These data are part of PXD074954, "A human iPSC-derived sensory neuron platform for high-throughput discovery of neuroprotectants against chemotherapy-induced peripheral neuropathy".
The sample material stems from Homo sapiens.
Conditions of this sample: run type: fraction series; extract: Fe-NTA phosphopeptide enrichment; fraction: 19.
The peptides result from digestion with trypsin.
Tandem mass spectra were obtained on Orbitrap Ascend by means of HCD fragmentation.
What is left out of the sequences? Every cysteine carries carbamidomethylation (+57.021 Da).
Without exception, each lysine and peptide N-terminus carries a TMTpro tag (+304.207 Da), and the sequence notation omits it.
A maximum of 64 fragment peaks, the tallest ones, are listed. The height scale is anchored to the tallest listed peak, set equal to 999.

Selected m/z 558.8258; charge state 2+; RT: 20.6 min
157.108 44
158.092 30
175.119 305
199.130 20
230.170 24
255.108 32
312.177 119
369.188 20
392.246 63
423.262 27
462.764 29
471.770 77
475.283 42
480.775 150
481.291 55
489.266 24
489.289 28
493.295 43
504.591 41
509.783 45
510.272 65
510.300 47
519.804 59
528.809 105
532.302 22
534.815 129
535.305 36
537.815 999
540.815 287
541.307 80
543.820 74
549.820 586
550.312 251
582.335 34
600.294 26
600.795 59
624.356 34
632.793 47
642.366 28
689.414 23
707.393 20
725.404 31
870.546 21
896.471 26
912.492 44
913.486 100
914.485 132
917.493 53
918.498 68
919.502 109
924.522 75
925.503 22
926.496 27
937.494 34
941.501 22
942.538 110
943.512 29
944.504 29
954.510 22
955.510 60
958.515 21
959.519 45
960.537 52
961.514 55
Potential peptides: no reliable match
Observed mass: 1115.637 Da